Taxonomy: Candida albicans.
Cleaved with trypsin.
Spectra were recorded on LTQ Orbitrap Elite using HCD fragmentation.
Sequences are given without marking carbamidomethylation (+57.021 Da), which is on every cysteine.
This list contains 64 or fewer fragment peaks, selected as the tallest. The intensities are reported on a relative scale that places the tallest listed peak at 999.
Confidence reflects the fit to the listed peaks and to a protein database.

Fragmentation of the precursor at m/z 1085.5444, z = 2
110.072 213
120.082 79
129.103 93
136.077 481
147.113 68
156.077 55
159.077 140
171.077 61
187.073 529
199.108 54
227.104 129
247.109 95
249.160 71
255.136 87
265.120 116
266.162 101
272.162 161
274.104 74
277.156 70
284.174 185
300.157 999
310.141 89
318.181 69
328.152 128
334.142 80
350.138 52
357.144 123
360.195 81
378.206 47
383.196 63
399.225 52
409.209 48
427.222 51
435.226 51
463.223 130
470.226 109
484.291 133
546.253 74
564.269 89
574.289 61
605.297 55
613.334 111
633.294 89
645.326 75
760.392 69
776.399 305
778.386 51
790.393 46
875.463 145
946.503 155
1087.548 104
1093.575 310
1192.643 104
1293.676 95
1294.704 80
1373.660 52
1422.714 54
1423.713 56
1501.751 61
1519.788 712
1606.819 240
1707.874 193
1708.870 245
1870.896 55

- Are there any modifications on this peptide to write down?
  No, there is none to report.

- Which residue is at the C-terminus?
  Lysine, i.e. K.

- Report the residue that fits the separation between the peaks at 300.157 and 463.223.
  The residue mass of tyrosine (Y) is 163.063, which matches the gap of 163.066.

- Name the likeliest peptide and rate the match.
  1. DALYTSPETVFAVYESLHK (confidence 99%)

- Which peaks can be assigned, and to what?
  y1+ +K 147.113
y2+ +H 284.174
y4+ +SL 484.291
y5+ +E 613.334
y6+ +Y 776.399
y7+ +V 875.463
y8+ +A 946.503
y9+ +F 1093.575
y10+ +V 1192.643
y13+ +PET 1519.788
y13++ 760.392
y14+ +S 1606.819
y15+ +T 1707.874
b2+ +DA 187.073
b3+ +L 300.157
b4+ +Y 463.223
b5+ +T 564.269
y1-H2O+ 129.103
y2-H2O+ 266.162
b5-H2O+ 546.253
b6-H2O+ 633.294
a2+ 159.077
a3+ 272.162
a4+ 435.226
internal-PE-CO 199.108
internal-PE 227.104
internal-YT-H2O 247.109
internal-LY-CO 249.160
internal-YT 265.120
internal-LY 277.156
internal-PET-H2O 310.141
internal-VFA 318.181
internal-PET 328.152
internal-LYT-H2O 360.195
internal-LYT 378.206
internal-PETV 427.222
internal-PETVF 574.289
internal-PETVFA 645.326
imm. H 110.072
imm. F 120.082
imm. Y 136.077
y15+ isotope 1708.870

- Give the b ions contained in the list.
  b2, b3, b4 and b5.